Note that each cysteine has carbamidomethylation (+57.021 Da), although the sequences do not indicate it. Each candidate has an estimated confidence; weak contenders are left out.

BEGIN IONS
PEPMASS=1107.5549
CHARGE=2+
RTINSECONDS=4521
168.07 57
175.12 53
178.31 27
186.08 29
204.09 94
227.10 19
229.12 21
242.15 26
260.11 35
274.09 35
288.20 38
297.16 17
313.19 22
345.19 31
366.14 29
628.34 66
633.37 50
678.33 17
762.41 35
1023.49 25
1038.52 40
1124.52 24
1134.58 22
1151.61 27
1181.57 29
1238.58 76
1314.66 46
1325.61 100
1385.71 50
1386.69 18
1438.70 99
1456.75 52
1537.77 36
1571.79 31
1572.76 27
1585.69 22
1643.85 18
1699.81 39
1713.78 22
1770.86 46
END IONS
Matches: {"MAGLAAGADAAYIFEEPFTIR": 0.99}
Calculated mass: 2213.0827 Da | Bond coverage: 13 of 20 | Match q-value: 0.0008 | Protein's organism: Zalophus californianus | Precursor neutral mass: 2213.095 Da | Termini: one end was not made by the enzyme
Ion assignments:
y1	175.12
int AGL	242.15
b3	260.11
y2	288.20
int AGLA	313.19
y5	633.37
y6	762.41
y8	1038.52
y9-NH3	1134.58
y9	1151.61
y10	1314.66
y11	1385.71
y12	1456.75
y13	1571.79
y15	1699.81
y16	1770.86

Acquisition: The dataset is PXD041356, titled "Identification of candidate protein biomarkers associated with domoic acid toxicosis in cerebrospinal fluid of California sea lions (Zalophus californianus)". The sample was obtained from Zalophus californianus. Proteins were digested with trypsin. Data were collected on Orbitrap Fusion Lumos.